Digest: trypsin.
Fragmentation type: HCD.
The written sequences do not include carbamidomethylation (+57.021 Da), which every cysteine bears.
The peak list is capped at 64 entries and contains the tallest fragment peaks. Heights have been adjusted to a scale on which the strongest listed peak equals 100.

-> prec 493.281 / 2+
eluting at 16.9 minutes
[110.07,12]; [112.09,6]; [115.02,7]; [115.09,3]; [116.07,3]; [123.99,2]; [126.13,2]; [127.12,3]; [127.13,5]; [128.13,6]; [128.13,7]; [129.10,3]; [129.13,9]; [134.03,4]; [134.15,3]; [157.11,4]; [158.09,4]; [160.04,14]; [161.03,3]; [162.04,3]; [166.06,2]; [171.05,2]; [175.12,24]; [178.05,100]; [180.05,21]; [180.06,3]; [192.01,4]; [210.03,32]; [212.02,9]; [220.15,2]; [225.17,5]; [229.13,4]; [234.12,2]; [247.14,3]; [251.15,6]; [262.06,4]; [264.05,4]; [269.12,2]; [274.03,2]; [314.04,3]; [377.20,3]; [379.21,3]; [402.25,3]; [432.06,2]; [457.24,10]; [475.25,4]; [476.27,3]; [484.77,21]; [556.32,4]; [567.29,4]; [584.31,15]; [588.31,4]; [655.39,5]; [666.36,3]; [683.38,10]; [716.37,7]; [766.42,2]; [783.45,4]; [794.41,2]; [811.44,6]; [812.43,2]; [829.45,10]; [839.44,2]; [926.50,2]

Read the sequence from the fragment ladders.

The precursor, m/z 493.281 with charge state 2+, has neutral mass 984.547 Da.

y ions, from the C-terminus, starting at water plus a proton (19.018):
y1 175.12: +156.10 = R
y3 402.25: +227.13 = a gap that may be A + R, or L/I + N, or Q + V (this step gives no order)
y? 588.31: +186.06 = a gap that may be W, or A + D, or E + G (this step gives no order)
y? 716.37: +128.06 = Q
y? 829.45: +113.08 = L/I
What is left from the last y ion to MH+: 156.10 = R

Starting from a proton (1.007), the b series reads from the N-terminus:
b? 584.31: +583.30 = an unresolved gap
b? 683.38: +99.07 = V
b? 811.44: +128.06 = Q
Whole peptide (MH+, less water) minus the last b ion: 156.10 = R

The steps fix RLQ[186.06 Da]VQR, where a mass stands for residues that they leave open. Each L may be isoleucine.

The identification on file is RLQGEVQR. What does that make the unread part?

186.06: GE, 186.064 by calculation
The whole peptide comes to 984.546 Da, against 984.547 measured.

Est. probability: 99%
Ions assigned:
y1: 175.12
y3: 402.25
y5: 588.31
y6: 716.37
y7: 829.45
b5: 584.31
b6: 683.38
b7: 811.44
y1-H2O: 157.11
y1-NH3: 158.09
y7-NH3: 812.43
b5-NH3: 567.29
b6-NH3: 666.36
b7-NH3: 794.41
a5: 556.32
a6: 655.39
a7: 783.45
p-NH3++: 484.77
imm(R-NH3): 112.09